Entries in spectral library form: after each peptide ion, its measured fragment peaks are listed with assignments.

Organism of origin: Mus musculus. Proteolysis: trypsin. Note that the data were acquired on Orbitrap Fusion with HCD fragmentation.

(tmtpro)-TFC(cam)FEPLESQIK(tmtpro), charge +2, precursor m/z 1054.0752
```text
107.632 0.03
109.469 0.04
114.200 0.04
124.746 0.04
135.984 0.04
141.137 0.04
142.275 0.05
162.885 0.05
171.070 0.05
173.500 1.00
213.898 0.06
225.946 0.05
230.171 0.10
244.094 0.15
305.216 0.10 tag ion
387.152 0.17
388.290 0.09
406.264 0.12 b1
451.322 0.49 y1
458.190 0.38
477.112 0.08
477.172 0.08
477.225 0.09
477.261 0.08
522.358 0.12
564.406 0.10 y2
598.392 0.07
685.369 0.11 a3
692.463 0.07 y3
713.363 0.14 b3
779.498 0.13 y4
832.431 0.07
856.001 0.06
860.435 0.18 b4
908.538 0.08 y5
961.476 0.09 a5
985.533 0.07
989.476 0.43 b5
1008.201 0.07
1045.083 0.06
1118.678 0.29 y7
1188.624 0.08
1247.713 0.08 y8
1946.006 0.08
```
ID confidence: near certain

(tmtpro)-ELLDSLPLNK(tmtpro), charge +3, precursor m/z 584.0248
```text
102.055 0.08 E immonium
120.081 0.20
136.076 0.05
166.087 0.05
173.497 0.59
173.506 0.11
183.150 0.79 LP-CO internal
185.057 0.05
211.145 0.24 LP internal
212.104 0.08
229.119 0.07 LD internal
229.155 0.29
230.171 0.11
233.181 0.06
298.142 0.05
305.215 0.22 tag ion
325.188 0.10 PLN internal
326.173 0.05
327.131 0.09
328.284 0.04
330.718 0.05
339.730 0.06 y3 2+
379.742 0.09 y4-NH3 2+
385.794 0.06
388.256 0.27 y4 2+
388.289 0.20
404.284 0.05
415.146 0.06
418.301 0.13
432.173 0.06
434.259 0.48 b1
451.322 0.61 y1
476.965 0.05
477.011 0.05
477.058 0.07
477.096 0.06
519.350 0.07 a2
547.344 0.78 b2
564.360 0.06
565.365 1.00 y2
580.367 0.05
603.425 0.05
622.391 0.24
660.429 0.30 b3
663.401 0.12
677.449 0.07
678.449 0.45 y3
687.368 0.10
705.372 0.09
707.482 0.14
735.476 0.16
775.453 0.60 b4
775.512 0.27
810.472 0.06
818.456 0.09
834.491 0.10 a5
844.477 0.66 b5-H2O
862.488 0.66 b5
894.496 0.05
939.512 0.15
947.575 0.11 a6
957.562 0.18 b6-H2O
975.570 0.18 b6
1545.661 0.04
```
ID confidence: near certain